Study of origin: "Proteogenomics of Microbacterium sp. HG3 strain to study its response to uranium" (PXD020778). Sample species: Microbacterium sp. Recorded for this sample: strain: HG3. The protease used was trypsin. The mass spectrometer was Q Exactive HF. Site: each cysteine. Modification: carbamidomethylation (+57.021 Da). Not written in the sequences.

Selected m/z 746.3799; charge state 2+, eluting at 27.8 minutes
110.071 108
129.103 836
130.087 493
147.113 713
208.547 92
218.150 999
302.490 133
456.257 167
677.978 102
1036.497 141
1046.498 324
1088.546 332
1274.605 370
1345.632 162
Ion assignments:
y1 +K: 147.113
y2 +A: 218.150
y10: 1036.497
b4: 456.257
b10: 1046.498
b12 +LD: 1274.605
b13 +A: 1345.632
y1-18: 129.103
y1-17: 130.087
Match: ADIRPGYSGELDAK
Est. probability: 90%
Mass error: +5.8 ppm | Intensity explained: 85% | Bond coverage: 4 of 13 | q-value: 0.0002 | Measured neutral mass: 1490.745 Da